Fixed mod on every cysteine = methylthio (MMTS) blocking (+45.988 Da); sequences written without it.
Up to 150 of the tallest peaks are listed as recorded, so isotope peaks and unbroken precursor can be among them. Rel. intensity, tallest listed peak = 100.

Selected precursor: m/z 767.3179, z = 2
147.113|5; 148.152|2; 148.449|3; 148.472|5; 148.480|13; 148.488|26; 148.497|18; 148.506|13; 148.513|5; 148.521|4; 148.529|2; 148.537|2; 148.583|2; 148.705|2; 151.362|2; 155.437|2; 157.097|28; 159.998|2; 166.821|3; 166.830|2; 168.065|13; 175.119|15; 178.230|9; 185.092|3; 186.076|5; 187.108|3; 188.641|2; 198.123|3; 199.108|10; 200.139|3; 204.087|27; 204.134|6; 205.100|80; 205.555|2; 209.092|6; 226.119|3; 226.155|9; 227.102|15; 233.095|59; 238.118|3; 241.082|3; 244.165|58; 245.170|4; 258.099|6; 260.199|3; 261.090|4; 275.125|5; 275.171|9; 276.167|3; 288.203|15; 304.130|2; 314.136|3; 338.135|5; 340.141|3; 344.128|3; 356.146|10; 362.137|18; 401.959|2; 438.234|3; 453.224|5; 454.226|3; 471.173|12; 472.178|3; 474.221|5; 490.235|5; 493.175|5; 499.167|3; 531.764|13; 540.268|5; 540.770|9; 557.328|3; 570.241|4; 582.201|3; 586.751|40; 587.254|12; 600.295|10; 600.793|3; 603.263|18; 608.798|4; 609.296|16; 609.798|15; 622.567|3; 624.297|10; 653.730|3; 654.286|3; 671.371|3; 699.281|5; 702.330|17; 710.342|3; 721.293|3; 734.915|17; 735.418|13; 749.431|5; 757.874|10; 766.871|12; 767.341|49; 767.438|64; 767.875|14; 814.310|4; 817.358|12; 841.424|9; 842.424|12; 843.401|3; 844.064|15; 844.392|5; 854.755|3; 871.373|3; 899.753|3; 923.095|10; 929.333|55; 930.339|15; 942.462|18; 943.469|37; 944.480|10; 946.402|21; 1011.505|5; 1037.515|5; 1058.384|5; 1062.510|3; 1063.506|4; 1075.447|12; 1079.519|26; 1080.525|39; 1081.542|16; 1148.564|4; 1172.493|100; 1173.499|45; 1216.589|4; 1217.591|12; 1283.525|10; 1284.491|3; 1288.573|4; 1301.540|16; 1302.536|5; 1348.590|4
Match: TMEPEEDVEDDPK
Probability correct: 99%
PTMs: none; Elemental formula: C62H96N14O29S; Calculated monoisotopic mass: 1532.6188 Da; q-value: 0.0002; From protein: T-box transcription factor TBX3 (Tbx3, P70324); Location: 92-104; Organism: Mus musculus
Assignments:
1172.493	y10
205.100	a2
233.095	b2
244.165	y2
1173.499	y10 isotope
586.751	y10^2+
946.402	y8
362.137	b3
603.263	y5
702.330	y6
1301.540	y11
471.173	internal PEED
587.254	y10^2+ isotope
1075.447	y9
817.358	y7
1283.525	y11-H2O
356.146	internal EPE
226.155	y2-H2O
699.281	internal PEEDVE
474.221	y4
147.113	y1
338.135	internal EPE-H2O
1302.536	y11 isotope
245.170	y2 isotope
570.241	internal PEEDV
472.178	internal PEED isotope
344.128	b3-H2O

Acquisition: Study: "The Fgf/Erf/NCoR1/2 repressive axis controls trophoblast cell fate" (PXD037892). Sample: Mus musculus. The study asks how Fgf/Erk signalling inhibition in mouse trophoblast stem cells turns the repressor Erf into a partner of the NCoR1/2 co-repressor complex to drive differentiation. Flag-tagged Erf or Tbl1x was pulled down from nuclear extracts of PD0325901-treated cells and interactors were identified by mass spectrometry. These two runs are Tbl1x-3xFlag pull-downs after PD treatment. Experimental condition: strain: TSGFP trophoblast stem cell line; material: trophoblast stem cells; genotype: Tbl1x-3xFlag overexpression; treatment: PD0325901; dose: 3 µM; extract: anti-FLAG co-immunoprecipitation of nuclear extract, on-bead digest; method: Orbitrap Fusion Lumos. The proteins had been digested by trypsin. The fragmentation method was HCD.